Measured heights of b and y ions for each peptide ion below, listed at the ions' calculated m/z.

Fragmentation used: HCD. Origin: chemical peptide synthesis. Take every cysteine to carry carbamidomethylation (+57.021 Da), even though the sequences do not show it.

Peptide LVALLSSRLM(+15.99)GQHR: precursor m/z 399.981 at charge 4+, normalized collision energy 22
175.119[2.7] "y1", 213.160[13.3] "b2", 284.197[3.2] "b3", 312.178[0.8] "y2", 363.186[1.2] "y9+++", 397.281[0.7] "b4", 400.880[9.3] "y10+++", 438.575[5.7] "y11+++", 457.243[1.1] "y7++", 462.254[9.1] "y12+++"
495.277[3.1] "y13+++", 500.759[8.4] "y8++", 544.275[58.1] "y9++", 600.817[100.0] "y10++", 657.359[16.7] "y11++", 692.878[5.5] "y12++"

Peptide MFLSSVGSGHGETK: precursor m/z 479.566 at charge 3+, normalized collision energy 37
147.113[11.7] "y1", 248.160[26.1] "y2", 279.116[32.7] "b2", 286.145[4.3] "y5++", 314.656[1.4] "y6++", 358.172[5.7] "y7++", 377.203[2.1] "y3", 386.683[13.5] "y8++", 392.200[5.0] "b3", 434.225[30.2] "y4"
436.217[13.0] "y9++", 479.232[1.5] "b4", 479.733[4.9] "y10++", 523.249[5.1] "y11++", 571.283[18.2] "y5", 628.305[19.8] "y6", 715.337[19.2] "y7", 772.358[100.0] "y8", 871.427[20.5] "y9", 958.459[20.6] "y10"
1045.491[24.3] "y11", 1158.575[1.5] "y12"

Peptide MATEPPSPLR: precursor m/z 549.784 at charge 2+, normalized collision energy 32
175.119[30.3] "y1", 203.085[15.5] "b2", 285.174[4.8] "y5++", 288.203[14.4] "y2", 304.133[11.4] "b3", 333.700[57.1] "y6++", 385.256[3.9] "y3", 433.175[1.7] "b4", 569.341[22.8] "y5", 666.393[100.0] "y6"
795.436[6.8] "y7", 896.484[12.9] "y8", 967.521[5.3] "y9"

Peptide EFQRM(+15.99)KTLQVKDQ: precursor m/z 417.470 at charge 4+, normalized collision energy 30
147.076[28.3] "y1", 245.137[5.4] "y4++", 262.103[33.4] "y2", 309.166[6.0] "y5++", 365.708[7.8] "y6++", 390.198[100.0] "y3", 416.232[17.1] "y7++", 421.568[11.4] "y10+++", 464.254[11.9] "y11+++", 469.232[7.1] "b7++"
489.267[72.8] "y4", 507.601[8.6] "b12+++", 513.277[11.7] "y12+++", 525.774[31.0] "b8++", 553.797[2.3] "y9++", 617.325[10.4] "y5", 639.337[4.7] "b10++", 730.409[4.1] "y6"

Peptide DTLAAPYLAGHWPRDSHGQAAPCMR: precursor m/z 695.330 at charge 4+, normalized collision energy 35
175.119[73.0] "y1", 217.082[65.6] "b2", 282.125[2.7] "y4++", 330.166[45.0] "b3", 401.203[41.5] "b4", 472.240[7.8] "b5", 557.748[14.9] "y10++", 563.243[25.0] "y4", 569.293[4.0] "b6", 602.607[6.8] "y15+++"
621.614[6.2] "y16+++", 634.280[9.4] "y5", 645.293[14.2] "y17+++", 682.988[26.8] "y18+++", 705.317[18.3] "y6", 737.343[18.0] "y19+++", 741.838[50.4] "y13++", 769.693[100.0] "y20+++", 793.372[28.0] "y21+++", 817.052[8.0] "y22+++"
834.878[38.1] "y14++", 890.397[16.7] "y8", 903.407[17.7] "y15++", 931.918[58.9] "y16++", 967.436[54.6] "y17++", 1023.979[28.9] "y18++", 1105.510[15.7] "y19++", 1114.488[7.0] "y10", 1154.036[5.7] "y20++"

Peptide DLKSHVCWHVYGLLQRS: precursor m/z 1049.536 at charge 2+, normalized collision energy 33
229.118[24.2] "b2", 581.304[33.2] "b5", 673.399[56.6] "y6", 680.373[40.6] "b6", 827.917[63.0] "y13++", 836.462[93.3] "y7", 871.433[100.0] "y14++", 992.023[69.0] "y16++", 997.015[53.5] "b16++", 1072.590[89.5] "y9"
1258.669[30.1] "y10", 1418.700[54.5] "y11"

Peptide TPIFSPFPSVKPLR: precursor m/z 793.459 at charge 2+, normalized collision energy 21
175.119[8.3] "y1", 199.108[7.7] "b2", 312.192[25.0] "b3", 385.256[27.6] "y3", 459.260[37.1] "b4", 513.351[9.3] "y4", 520.816[12.8] "y9++", 546.292[63.7] "b5", 564.332[22.3] "y10++", 637.866[38.0] "y11++"
694.408[35.0] "y12++", 742.935[29.4] "y13++", 790.413[17.5] "b7", 796.504[29.4] "y7", 943.572[7.6] "y8", 1040.625[100.0] "y9", 1073.567[5.1] "b10", 1127.657[49.0] "y10", 1201.662[11.2] "b11", 1274.726[29.0] "y11"
1387.810[7.9] "y12", 1411.798[4.1] "b13"

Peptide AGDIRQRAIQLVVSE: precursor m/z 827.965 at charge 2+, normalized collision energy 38
129.066[2.9] "b2", 148.060[10.6] "y1", 235.092[32.8] "y2", 244.093[9.1] "b3", 334.161[3.4] "y3", 357.177[2.1] "b4", 399.222[9.6] "b7++", 434.741[4.2] "b8++", 491.283[13.5] "b9++", 513.278[5.8] "b5"
546.313[1.3] "y5", 555.312[34.1] "b10++", 611.854[32.9] "b11++", 641.337[1.8] "b6", 649.881[3.6] "y11++", 661.389[28.8] "b12++", 706.423[100.0] "y12++", 710.923[9.7] "b13++", 754.439[4.3] "b14++", 763.936[12.8] "y13++"
797.438[1.4] "b7", 981.559[2.0] "b9", 1014.594[1.3] "y9", 1109.617[1.3] "b10", 1142.653[3.5] "y10", 1222.702[1.1] "b11"